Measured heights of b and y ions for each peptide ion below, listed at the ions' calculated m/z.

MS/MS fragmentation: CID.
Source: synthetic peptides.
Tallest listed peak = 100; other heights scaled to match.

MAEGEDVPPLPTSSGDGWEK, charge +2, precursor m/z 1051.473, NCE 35
332.127 1 b3
389.149 1 b4
462.235 1 y3
518.192 1 b5
519.256 1 y4
532.238 1 y10++
633.218 3 b6
634.283 1 y5
637.307 1 y12++
685.833 4 y13++
691.305 1 y6
732.287 20 b7
735.367 1 y14++
778.337 1 y7
829.340 1 b8
857.402 1 y16++
865.369 1 y8
885.913 1 y17++
926.392 1 b9
950.434 1 y18++
966.416 1 y9
985.953 1 y19++
1039.476 8 b10
1063.469 17 y10
1136.529 1 b11
1176.553 1 y11
1237.577 1 b12
1273.606 4 y12
1324.609 1 b13
1370.659 100 y13
1411.641 1 b14
1468.662 1 b15
1469.727 4 y14
1583.689 1 b16
1584.754 2 y15
1640.711 1 b17
1713.797 1 y16
1770.818 1 y17
1826.790 1 b18
1955.833 1 b19

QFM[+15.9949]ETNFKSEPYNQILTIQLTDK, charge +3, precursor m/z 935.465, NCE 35
262.140 1 y2
276.134 2 b2
359.211 2 y6++
363.187 9 y3
423.170 6 b3
466.277 2 y8++
476.271 17 y4
522.819 2 y9++
552.212 6 b4
604.330 34 y5
629.774 3 b10++
643.869 3 y11++
653.260 8 b5
678.300 5 b11++
717.414 45 y6
725.401 4 y12++
759.832 5 b12++
767.303 11 b6
773.927 100 y13++
816.854 12 b13++
818.462 87 y7
838.449 9 y14++
880.883 43 b14++
881.965 31 y15++
914.371 42 b7
931.546 1 y8
937.425 1 b15++
946.012 12 y16++
993.967 7 b16++
1019.546 27 y17++
1042.466 6 b8
1044.491 74 b17++
1044.630 74 y9
1076.568 20 y18++
1127.092 43 y19++
1129.498 6 b9
1165.062 6 b19++
1172.688 24 y10
1191.613 38 y20++
1221.604 9 b20++
1258.541 25 b10
1265.131 57 y21++
1286.731 20 y11
1329.641 12 b22++
1338.665 5 y22++
1355.594 3 b11
1449.795 4 y12
1518.657 1 b12
1546.848 18 y13
1632.700 2 b13
1675.890 1 y14
1762.922 4 y15

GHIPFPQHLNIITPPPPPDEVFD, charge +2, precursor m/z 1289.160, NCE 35
380.182 1 y3
405.224 1 b4
509.224 1 y4
552.293 1 b5
624.251 1 y5
649.346 1 b6
684.383 1 b12++
721.304 1 y6
777.404 1 b7
783.433 1 b14++
818.357 7 y7
880.486 1 b16++
900.962 1 y16++
914.463 2 b8
915.409 32 y8
929.012 1 b17++
964.991 1 y17++
977.539 1 b18++
1012.462 20 y9
1013.518 7 y18++
1027.547 4 b9
1035.052 5 b19++
1099.573 2 b20++
1109.515 100 y10
1135.578 3 y20++
1141.590 2 b10
1149.108 10 b21++
1192.120 1 y21++
1210.563 13 y11
1222.642 10 b22++
1254.674 7 b11
1260.650 1 y22++
1323.647 1 y12
1367.758 19 b12
1436.731 1 y13
1468.806 62 b13
1550.774 1 y14
1565.859 5 b14
1662.911 6 b15
1663.858 3 y15
1759.964 4 b16
1800.917 1 y16
1857.017 1 b17
1928.975 1 y17

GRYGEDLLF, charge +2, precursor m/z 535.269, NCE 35
166.086 15 y1
214.130 1 b2
279.170 10 y2
282.132 1 b5++
339.646 1 b6++
377.193 1 b3
392.254 1 y3
396.188 4 b7++
452.730 100 b8++
507.281 3 y4
563.257 4 b5
636.324 1 y5
678.284 2 b6
693.345 1 y6
791.368 22 b7
856.409 2 y7
904.452 57 b8
1012.510 1 y8

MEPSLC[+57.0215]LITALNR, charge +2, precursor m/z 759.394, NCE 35
261.090 1 b2
289.162 2 y2
344.211 1 y6++
358.143 1 b3
402.246 3 y3
445.175 1 b4
473.283 5 y4
480.768 1 y8++
537.310 1 y9++
558.259 2 b5
574.331 10 y5
580.826 1 y10++
629.353 100 y11++
687.415 5 y6
693.874 1 y12++
718.290 2 b6
800.499 3 y7
831.374 2 b7
944.458 6 b8
960.530 9 y8
1045.506 3 b9
1073.614 2 y9
1116.543 2 b10
1160.646 1 y10
1229.627 2 b11
1257.698 8 y11
1343.670 1 b12
1386.741 1 y12